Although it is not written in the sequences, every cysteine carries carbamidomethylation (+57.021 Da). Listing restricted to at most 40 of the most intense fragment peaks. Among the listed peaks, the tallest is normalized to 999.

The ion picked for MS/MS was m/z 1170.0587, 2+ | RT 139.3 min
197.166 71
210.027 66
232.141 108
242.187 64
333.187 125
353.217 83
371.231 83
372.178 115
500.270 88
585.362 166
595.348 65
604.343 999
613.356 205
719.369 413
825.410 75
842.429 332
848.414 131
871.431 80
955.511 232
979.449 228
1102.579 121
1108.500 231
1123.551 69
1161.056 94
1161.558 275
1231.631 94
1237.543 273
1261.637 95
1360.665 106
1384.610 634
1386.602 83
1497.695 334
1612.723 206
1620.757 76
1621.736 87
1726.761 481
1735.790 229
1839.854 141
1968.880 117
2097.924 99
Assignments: 232.141 = y2 +GR, 333.187 = y3 +T, 604.343 = y6 +GTI, 719.369 = y7 +N(deam), 848.414 = y8 +E, 979.449 = y9 +M, 1108.500 = y10 +E, 1237.543 = y11 +E, 1384.610 = y12 +F, 1497.695 = y13 +I, 1612.723 = y14 +D, 1726.761 = y15 +N, 1839.854 = y16 +I, 1968.880 = y17 +E, 2097.924 = y18 +E, 242.187 = b2 +KL, 371.231 = b3 +E, 500.270 = b4 +E, 613.356 = b5 +I, 842.429 = b7 +ND, 955.511 = b8 +I, 1102.579 = b9 +F, 1231.631 = b10 +E, 1360.665 = b11 +E, 1620.757 = b13 +ME, 1735.790 = b14 +N(deam), 353.217 = b3-H2O, 595.348 = b5-H2O, 825.410 = b7-NH3, 585.362 = a5, 1161.056 = precursor-H2O++, 1161.558 = precursor-NH3++, 372.178 = LEE internal
Proposed sequence: KLEEINDIFEEMEN(deam)GTITGR
Assignment confidence: firm
Runners-up: none
Mods: deamidation on N14; Formula: C99H159N25O38S; Monoisotopic mass: 2338.0999 Da; Intensity explained: 93%; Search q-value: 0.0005; Order not fixed by the main ion series: K1-L2, G15-I17, G19-R20

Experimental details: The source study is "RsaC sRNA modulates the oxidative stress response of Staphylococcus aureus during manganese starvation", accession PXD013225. Taxonomy: Staphylococcus aureus. Recorded for this sample: material: cytoplasmic proteins; method: label-free nanoLC-MS/MS. Peptides were produced with trypsin as the protease.